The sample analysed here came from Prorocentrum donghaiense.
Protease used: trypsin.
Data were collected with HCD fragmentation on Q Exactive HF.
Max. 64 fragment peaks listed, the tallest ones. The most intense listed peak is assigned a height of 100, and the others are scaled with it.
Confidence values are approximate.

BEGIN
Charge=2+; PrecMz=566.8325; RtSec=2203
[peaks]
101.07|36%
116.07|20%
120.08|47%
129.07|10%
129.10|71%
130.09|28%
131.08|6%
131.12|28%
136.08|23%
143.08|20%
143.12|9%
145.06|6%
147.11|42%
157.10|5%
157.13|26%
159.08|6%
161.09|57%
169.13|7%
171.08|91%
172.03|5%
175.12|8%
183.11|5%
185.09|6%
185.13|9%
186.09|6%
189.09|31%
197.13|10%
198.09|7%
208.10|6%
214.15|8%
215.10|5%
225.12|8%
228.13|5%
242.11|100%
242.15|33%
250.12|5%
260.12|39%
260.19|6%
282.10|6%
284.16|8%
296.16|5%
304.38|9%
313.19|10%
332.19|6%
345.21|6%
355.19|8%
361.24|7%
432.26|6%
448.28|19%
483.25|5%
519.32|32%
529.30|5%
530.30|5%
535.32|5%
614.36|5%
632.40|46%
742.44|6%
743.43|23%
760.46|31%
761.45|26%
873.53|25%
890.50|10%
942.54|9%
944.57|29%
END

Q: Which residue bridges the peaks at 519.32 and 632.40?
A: The gap comes to 113.08. The residue that fits is leucine or isoleucine (L/I), residue mass 113.08.

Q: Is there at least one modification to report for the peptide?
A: No, nothing to report.

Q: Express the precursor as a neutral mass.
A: Multiplying (m/z − 1.00728) by 2 gives a neutral mass of 1131.650 Da.

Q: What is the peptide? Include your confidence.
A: TSALQLASTLK
Confidence: 0.99

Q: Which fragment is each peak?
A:
ion	m/z
y1	147.11
y2	260.19
y3	361.24
y4	448.28
y5	519.32
y6	632.40
y7	760.46
y8	873.53
y9	944.57
b2	189.09
b3	260.12
y1-H2O	129.10
y1-NH3	130.09
y7-H2O	742.44
y7-NH3	743.43
b2-H2O	171.08
b3-H2O	242.11
b4-H2O	355.19
b5-H2O	483.25
a2	161.09
int. SA-CO	131.08
int. AL-CO	157.13
int. SA	159.08
int. AL	185.13
int. LQ-CO	214.15
int. LQ	242.15
int. ALQ	313.19
Imm-Q	101.07

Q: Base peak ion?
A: The ion b3-H2O accounts for m/z 242.11: the first 3 residues (TSA), charge 1+ after loss of water.